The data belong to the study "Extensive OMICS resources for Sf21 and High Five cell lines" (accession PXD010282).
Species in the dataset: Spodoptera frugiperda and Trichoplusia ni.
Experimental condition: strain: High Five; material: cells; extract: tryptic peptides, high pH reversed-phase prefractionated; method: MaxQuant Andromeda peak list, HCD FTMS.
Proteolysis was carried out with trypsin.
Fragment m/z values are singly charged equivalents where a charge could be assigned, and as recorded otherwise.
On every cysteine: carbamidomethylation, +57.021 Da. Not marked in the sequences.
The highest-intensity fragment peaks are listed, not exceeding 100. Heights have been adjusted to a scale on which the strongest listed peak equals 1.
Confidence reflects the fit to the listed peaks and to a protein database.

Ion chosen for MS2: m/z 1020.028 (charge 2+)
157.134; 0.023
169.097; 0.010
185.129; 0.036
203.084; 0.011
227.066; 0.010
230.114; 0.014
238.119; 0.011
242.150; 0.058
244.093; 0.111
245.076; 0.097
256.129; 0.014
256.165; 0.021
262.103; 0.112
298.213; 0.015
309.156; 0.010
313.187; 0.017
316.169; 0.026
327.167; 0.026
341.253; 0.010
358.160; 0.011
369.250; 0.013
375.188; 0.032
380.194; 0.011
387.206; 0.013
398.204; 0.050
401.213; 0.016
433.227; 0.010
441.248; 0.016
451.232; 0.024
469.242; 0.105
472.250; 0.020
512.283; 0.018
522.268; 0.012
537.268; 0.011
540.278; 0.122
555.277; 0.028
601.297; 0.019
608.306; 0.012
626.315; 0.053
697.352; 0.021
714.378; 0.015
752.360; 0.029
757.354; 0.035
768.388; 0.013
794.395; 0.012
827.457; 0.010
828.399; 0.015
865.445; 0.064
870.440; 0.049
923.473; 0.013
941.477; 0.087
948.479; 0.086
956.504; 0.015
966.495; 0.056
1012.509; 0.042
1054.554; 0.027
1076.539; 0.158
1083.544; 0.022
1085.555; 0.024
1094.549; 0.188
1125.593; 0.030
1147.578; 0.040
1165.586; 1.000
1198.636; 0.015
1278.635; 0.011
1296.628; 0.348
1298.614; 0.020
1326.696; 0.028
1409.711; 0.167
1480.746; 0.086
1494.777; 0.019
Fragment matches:
y2 +QD 262.10
y3 +I 375.19
b2 +AP 169.10
b3 +S 256.13
b4 +A 327.17
b5 +A 398.20
b6 +A 469.24
b7 +A 540.28
b9 +PD 752.36
b10 +L 865.45
b11 +T 966.50
b12 +Q 1094.55
b13 +A 1165.59
b14 +M 1296.63
b15 +L 1409.71
b16 +A 1480.75
y2-H2O 244.09
y2-NH3 245.08
y3-NH3 358.16
b3-H2O 238.12
b4-H2O 309.16
b5-H2O 380.19
b6-H2O 451.23
b7-H2O 522.27
b11-H2O 948.48
b12-H2O 1076.54
b13-H2O 1147.58
a6 441.25
a7 512.28
LA-CO internal 157.13
LA internal 185.13
AM internal 203.08
TQ internal 230.11
IQ internal 242.15
ALA internal 256.17
LAL internal 298.21
AIQ internal 313.19
AML internal 316.17
LALA internal 369.25
AMLA internal 387.21
PDLTQ internal 555.28
PDLTQA internal 626.32
Candidate sequences:
* APSAAAAPDLTQAMLALAIQD (prob. 99%)
Mods: none
Chemical formula: C88H147N23O30S
Calculated mass: 2038.0405 Da
Backbone bonds with an ion: 16 of 20
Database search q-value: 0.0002
Observed mass: 2038.041 Da